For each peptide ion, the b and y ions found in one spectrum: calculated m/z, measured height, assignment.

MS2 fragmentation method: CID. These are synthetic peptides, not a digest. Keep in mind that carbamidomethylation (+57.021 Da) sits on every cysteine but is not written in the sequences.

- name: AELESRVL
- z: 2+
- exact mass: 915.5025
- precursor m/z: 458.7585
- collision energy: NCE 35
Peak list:
mz=716.430 y=100 id=y6
mz=603.346 y=53 id=y5
mz=201.087 y=52 id=b2
mz=358.719 y=47 id=y6 2+
mz=785.415 y=37 id=b7
mz=474.303 y=36 id=y4
mz=393.211 y=29 id=b7 2+
mz=423.240 y=24 id=y7 2+
mz=686.347 y=22 id=b6
mz=314.171 y=21 id=b3
mz=443.214 y=19 id=b4
mz=387.271 y=10 id=y3
mz=231.170 y=9 id=y2
mz=343.677 y=8 id=b6 2+
mz=530.246 y=3 id=b5
mz=132.102 y=2 id=y1
mz=845.473 y=1 id=y7

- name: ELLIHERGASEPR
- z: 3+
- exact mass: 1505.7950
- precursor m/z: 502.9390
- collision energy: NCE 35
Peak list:
mz=606.361 y=100 id=b5
mz=272.172 y=92 id=y2
mz=618.323 y=71 id=b11 2+
mz=519.757 y=64 id=y9 2+
mz=632.841 y=44 id=y11 2+
mz=474.767 y=42 id=b8 2+
mz=576.299 y=41 id=y10 2+
mz=451.228 y=22 id=y8 2+
mz=488.246 y=21 id=y4
mz=243.134 y=16 id=b2
mz=386.707 y=10 id=y7 2+
mz=469.302 y=9 id=b4
mz=735.404 y=9 id=b6
mz=446.256 y=8 id=b7 2+
mz=356.218 y=6 id=b3
mz=616.305 y=6 id=y6
mz=175.119 y=5 id=y1
mz=559.283 y=5 id=y5
mz=689.383 y=5 id=y12 2+
mz=201.111 y=3 id=y3 2+
mz=401.214 y=3 id=y3
mz=244.627 y=2 id=y4 2+
mz=308.656 y=2 id=y6 2+
mz=510.285 y=2 id=b9 2+
mz=666.849 y=2 id=b12 2+
mz=303.684 y=1 id=b5 2+
mz=553.801 y=1 id=b10 2+

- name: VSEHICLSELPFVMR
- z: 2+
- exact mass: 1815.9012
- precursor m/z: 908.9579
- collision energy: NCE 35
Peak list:
mz=1251.622 y=100 id=y10
mz=649.349 y=75 id=y5
mz=891.476 y=65 id=y7
mz=978.508 y=48 id=y8
mz=1168.567 y=43 id=b10
mz=751.386 y=42 id=y12 2+
mz=762.433 y=35 id=y6
mz=566.293 y=32 id=b5
mz=1364.707 y=29 id=y11
mz=839.408 y=26 id=b7
mz=1091.592 y=25 id=y9
mz=815.908 y=23 id=y13 2+
mz=859.424 y=17 id=y14 2+
mz=1055.483 y=17 id=b9
mz=726.324 y=15 id=b6
mz=453.209 y=12 id=b4
mz=926.440 y=9 id=b8
mz=821.902 y=8 id=b14 2+
mz=1511.756 y=6 id=b13
mz=1642.797 y=6 id=b14
mz=306.159 y=5 id=y2
mz=405.228 y=3 id=y3
mz=528.245 y=3 id=b9 2+
mz=552.296 y=3 id=y4
mz=633.313 y=3 id=b11 2+
mz=682.857 y=3 id=y11 2+
mz=706.848 y=3 id=b12 2+
mz=1412.688 y=3 id=b12
mz=463.724 y=2 id=b8 2+
mz=489.758 y=2 id=y8 2+

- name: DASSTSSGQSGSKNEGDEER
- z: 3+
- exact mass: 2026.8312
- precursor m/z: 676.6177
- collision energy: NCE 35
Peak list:
mz=921.391 y=100 id=y18 2+
mz=834.359 y=84 id=y16 2+
mz=877.875 y=82 id=y17 2+
mz=783.835 y=81 id=y15 2+
mz=740.319 y=37 id=y14 2+
mz=696.803 y=26 id=y13 2+
mz=605.253 y=16 id=y5
mz=712.300 y=16 id=b15 2+
mz=274.103 y=7 id=b3
mz=604.263 y=7 id=y11 2+
mz=549.215 y=4 id=b6
mz=560.747 y=4 id=y10 2+
mz=848.338 y=4 id=y7
mz=304.162 y=3 id=y2
mz=361.135 y=3 id=b4
mz=433.204 y=3 id=y3
mz=462.183 y=3 id=b5
mz=590.757 y=3 id=b13 2+
mz=636.247 y=3 id=b7
mz=734.295 y=3 id=y6
mz=532.236 y=1 id=y9 2+
mz=548.231 y=1 id=y4
mz=798.324 y=1 id=b17 2+
mz=862.846 y=1 id=b18 2+

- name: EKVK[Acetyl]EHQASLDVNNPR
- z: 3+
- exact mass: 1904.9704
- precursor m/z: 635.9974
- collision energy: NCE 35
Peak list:
mz=714.353 y=100 id=y6
mz=824.924 y=92 id=y14 2+
mz=775.390 y=68 id=y13 2+
mz=599.326 y=63 id=y5
mz=914.469 y=58 id=y8
mz=500.258 y=48 id=y4
mz=827.437 y=42 id=y7
mz=985.506 y=39 id=y9
mz=625.815 y=29 id=y11 2+
mz=596.820 y=24 id=b10 2+
mz=654.333 y=24 id=b11 2+
mz=690.337 y=20 id=y12 2+
mz=496.762 y=14 id=b8 2+
mz=793.420 y=14 id=b6
mz=272.172 y=13 id=y2
mz=397.214 y=11 id=b6 2+
mz=461.243 y=11 id=b7 2+
mz=703.867 y=11 id=b12 2+
mz=557.286 y=10 id=y10 2+
mz=386.215 y=9 id=y3
mz=540.278 y=9 id=b9 2+
mz=817.910 y=9 id=b14 2+
mz=357.213 y=5 id=b3
mz=527.319 y=5 id=b4
mz=258.145 y=4 id=b2
mz=760.889 y=4 id=b13 2+
mz=414.222 y=3 id=y7 2+
mz=1113.565 y=3 id=y10
mz=300.167 y=2 id=y5 2+
mz=457.738 y=2 id=y8 2+
mz=656.361 y=2 id=b5
mz=357.680 y=1 id=y6 2+
mz=493.257 y=1 id=y9 2+
mz=888.971 y=1 id=y15 2+
mz=921.479 y=1 id=b7
mz=992.516 y=1 id=b8
mz=1079.548 y=1 id=b9

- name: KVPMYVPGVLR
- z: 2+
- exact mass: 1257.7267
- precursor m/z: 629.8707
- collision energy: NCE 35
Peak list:
mz=516.289 y=100 id=y9 2+
mz=1031.571 y=51 id=y9
mz=565.823 y=29 id=y10 2+
mz=541.346 y=21 id=y5
mz=803.477 y=19 id=y7
mz=640.414 y=6 id=y6
mz=228.171 y=5 id=b2
mz=542.815 y=5 id=b10 2+
mz=934.518 y=4 id=y8
mz=1130.639 y=3 id=y10
mz=718.396 y=2 id=b6

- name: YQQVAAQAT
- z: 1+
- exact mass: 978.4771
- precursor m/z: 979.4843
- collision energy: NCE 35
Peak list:
mz=860.426 y=100 id=b8
mz=789.389 y=59 id=b7
mz=661.330 y=34 id=b6
mz=590.293 y=19 id=b5
mz=519.256 y=7 id=b4
mz=688.362 y=5 id=y7
mz=560.304 y=4 id=y6
mz=420.188 y=2 id=b3
mz=461.235 y=2 id=y5
mz=292.129 y=1 id=b2